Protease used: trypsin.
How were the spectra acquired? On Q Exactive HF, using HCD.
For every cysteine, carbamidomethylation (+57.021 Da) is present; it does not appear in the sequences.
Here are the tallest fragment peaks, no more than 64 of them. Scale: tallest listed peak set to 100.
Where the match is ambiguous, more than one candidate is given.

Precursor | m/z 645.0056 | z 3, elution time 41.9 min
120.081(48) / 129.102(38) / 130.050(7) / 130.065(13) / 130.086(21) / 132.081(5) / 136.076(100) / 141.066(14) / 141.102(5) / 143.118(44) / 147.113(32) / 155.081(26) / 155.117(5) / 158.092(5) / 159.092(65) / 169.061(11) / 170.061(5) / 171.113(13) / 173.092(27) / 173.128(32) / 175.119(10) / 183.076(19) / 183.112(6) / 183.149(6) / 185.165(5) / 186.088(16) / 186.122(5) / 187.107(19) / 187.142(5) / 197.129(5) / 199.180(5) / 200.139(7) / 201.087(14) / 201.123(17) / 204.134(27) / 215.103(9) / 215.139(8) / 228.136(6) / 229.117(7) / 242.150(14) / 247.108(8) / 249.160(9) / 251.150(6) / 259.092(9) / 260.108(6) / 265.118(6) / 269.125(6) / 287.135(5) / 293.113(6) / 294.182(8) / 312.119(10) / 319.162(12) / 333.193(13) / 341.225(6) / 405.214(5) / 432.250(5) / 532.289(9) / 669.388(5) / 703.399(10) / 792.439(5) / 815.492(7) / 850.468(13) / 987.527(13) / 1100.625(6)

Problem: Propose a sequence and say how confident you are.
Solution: {"EAEYLQVIHFGTLLN[Deamidated]GK": "confident"}

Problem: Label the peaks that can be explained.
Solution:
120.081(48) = Imm-F / 129.102(38) = y1-H2O / 130.050(7) = none / 130.065(13) = none / 130.086(21) = y1-NH3 / 132.081(5) = none / 136.076(100) = Imm-Y / 141.066(14) = none / 141.102(5) = none / 143.118(44) = none / 147.113(32) = y1 / 155.081(26) = none / 155.117(5) = none / 158.092(5) = none / 159.092(65) = none / 169.061(11) = none / 170.061(5) = none / 171.113(13) = none / 173.092(27) = a2 / 173.128(32) = none / 175.119(10) = none / 183.076(19) = b2-H2O / 183.112(6) = none / 183.149(6) = none / 185.165(5) = none / 186.088(16) = none / 186.122(5) = none / 187.107(19) = y2-NH3 / 187.142(5) = internal TL-CO / 197.129(5) = internal TL-H2O / 199.180(5) = none / 200.139(7) = internal QV-CO / 201.087(14) = b2 / 201.123(17) = internal LN[Deamidated]-CO / 204.134(27) = y2 / 215.103(9) = none / 215.139(8) = internal TL / 228.136(6) = internal QV / 229.117(7) = internal LN[Deamidated] / 242.150(14) = internal LQ / 247.108(8) = none / 249.160(9) = none / 251.150(6) = internal IH / 259.092(9) = none / 260.108(6) = none / 265.118(6) = internal EY-CO / 269.125(6) = none / 287.135(5) = none / 293.113(6) = internal EY / 294.182(8) = none / 312.119(10) = b3-H2O / 319.162(12) = y3 / 333.193(13) = none / 341.225(6) = none / 405.214(5) = internal YLQ / 432.250(5) = y4 / 532.289(9) = none / 669.388(5) = none / 703.399(10) = y7 / 792.439(5) = none / 815.492(7) = none / 850.468(13) = y8 / 987.527(13) = y9 / 1100.625(6) = none

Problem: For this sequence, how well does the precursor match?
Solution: A theoretical m/z of 645.0070 puts the error at -2.2 ppm.